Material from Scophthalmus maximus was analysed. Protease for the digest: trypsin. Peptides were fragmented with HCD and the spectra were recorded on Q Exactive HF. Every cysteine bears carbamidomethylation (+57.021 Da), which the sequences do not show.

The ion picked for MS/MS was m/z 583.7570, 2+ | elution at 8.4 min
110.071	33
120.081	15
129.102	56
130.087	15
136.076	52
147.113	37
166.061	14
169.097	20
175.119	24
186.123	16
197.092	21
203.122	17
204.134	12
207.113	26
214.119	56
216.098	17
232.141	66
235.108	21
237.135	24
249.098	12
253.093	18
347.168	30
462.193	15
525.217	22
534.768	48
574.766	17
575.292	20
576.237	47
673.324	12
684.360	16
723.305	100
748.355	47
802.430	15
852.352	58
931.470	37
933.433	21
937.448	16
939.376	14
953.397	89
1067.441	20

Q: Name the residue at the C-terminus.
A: The residue is arginine (R).

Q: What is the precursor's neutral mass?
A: The expression (m/z − 1.00728) × 2 evaluates to 1165.499 Da.

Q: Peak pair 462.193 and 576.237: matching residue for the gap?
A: The distance between the peaks is 114.044, which fits the residue mass of asparagine (N), 114.043.

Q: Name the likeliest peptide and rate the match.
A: {"VNTEFNDN(deam)GR": "99%"}

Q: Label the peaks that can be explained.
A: 723.305 y6; 953.397 y8; 232.141 y2; 852.352 y7; 214.119 b2; 576.237 y5; 347.168 y3; 175.119 y1; 525.217 y9-H2O^2; 197.092 b2-NH3; 1067.441 y9; 216.098 internal-NT; 186.123 a2; 120.081 imm(F); 462.193 y4